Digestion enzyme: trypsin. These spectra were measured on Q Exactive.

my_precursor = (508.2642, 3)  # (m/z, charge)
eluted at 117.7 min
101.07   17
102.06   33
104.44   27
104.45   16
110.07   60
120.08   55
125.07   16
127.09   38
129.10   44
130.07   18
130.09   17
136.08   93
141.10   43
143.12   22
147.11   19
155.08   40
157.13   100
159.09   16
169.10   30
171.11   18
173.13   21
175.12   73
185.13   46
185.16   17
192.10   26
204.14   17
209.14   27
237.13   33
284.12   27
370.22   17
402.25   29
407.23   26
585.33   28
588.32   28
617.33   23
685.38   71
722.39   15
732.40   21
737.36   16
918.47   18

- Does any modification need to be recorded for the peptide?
  The answer is no.

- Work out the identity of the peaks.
  175.12 [y1 +R], 402.25 [y4 +GVA], 588.32 [y5 +W], 685.38 [y6 +P], 237.13 [b2 +HV], 407.23 [b4 +GL], 737.36 [b7 +SNE], 209.14 [a2], 102.06 [E immonium], 110.07 [H immonium], 159.09 [W immonium]

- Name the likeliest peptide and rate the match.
  1. HVGLSNETPWGVAR | 99%

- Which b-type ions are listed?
  b2, b4 and b7.